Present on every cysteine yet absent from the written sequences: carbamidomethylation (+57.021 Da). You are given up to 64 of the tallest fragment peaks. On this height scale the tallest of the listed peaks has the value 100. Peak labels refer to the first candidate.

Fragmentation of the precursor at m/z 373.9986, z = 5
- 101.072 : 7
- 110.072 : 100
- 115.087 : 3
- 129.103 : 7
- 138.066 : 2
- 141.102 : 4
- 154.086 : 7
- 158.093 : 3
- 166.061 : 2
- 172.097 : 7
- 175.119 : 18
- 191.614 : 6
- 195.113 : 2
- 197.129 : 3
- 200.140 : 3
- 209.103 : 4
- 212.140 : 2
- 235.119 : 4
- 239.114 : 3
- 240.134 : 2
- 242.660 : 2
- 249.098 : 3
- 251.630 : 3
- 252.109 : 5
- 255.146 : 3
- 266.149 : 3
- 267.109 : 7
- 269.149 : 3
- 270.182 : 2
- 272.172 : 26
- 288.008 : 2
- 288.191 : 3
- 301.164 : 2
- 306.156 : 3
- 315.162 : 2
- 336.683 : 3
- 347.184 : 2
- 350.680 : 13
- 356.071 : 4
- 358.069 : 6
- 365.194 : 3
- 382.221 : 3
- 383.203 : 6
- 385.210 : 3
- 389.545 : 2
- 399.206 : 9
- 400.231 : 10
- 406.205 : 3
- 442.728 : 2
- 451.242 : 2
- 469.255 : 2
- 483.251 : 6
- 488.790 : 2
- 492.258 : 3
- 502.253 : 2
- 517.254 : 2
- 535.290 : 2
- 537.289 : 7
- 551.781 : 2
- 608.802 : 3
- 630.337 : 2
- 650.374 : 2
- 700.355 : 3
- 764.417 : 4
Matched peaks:
175.119 y1 +R
272.172 y2 +P
400.231 y3 +Q
537.289 y4 +H
269.149 y4(2+)
650.374 y5 +I
764.417 y6 +N
451.242 y7(2+) +H
301.164 y7(3+)
535.290 y9(2+) +PA
389.545 y10(3+) +P
267.109 b2 +HE
492.258 b4 +KP
315.162 b5(2+) +H
700.355 b6 +A
350.680 b6(2+)
399.206 b7(2+) +P
483.251 b9(2+) +PA
551.781 b10(2+) +H
608.802 b11(2+) +N
406.205 b11(3+)
158.093 y1-17
255.146 y2-17
382.221 y3-18
383.203 y3-17
442.728 y7-17(2+)
249.098 b2-18
306.156 b5-18(2+)
239.114 a2
195.113 int. PP
209.103 int. HA
235.119 int. PH
252.109 int. HN
266.149 int. APP
365.194 int. HNI
502.253 int. HNIH
517.254 int. PPAHN
630.337 int. PPAHNI
101.072 imm. Q
110.072 imm. H
Peptide call: HEKPHAPPAHNIHQPR - 0.99
Theoretical neutral mass: 1864.9557 Da
Precursor error: +0.5 ppm
Bond coverage: 12 of 15
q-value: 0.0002
Measured neutral mass: 1864.957 Da

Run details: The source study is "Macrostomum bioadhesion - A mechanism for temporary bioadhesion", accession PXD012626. Taxon: Macrostomum lignano. Conditions of this sample: strain: DV1; material: tail tissue; extract: deglycosylated. The enzyme used for digestion was trypsin. The peptide ions were fragmented by HCD; the mass spectrometer was Q Exactive.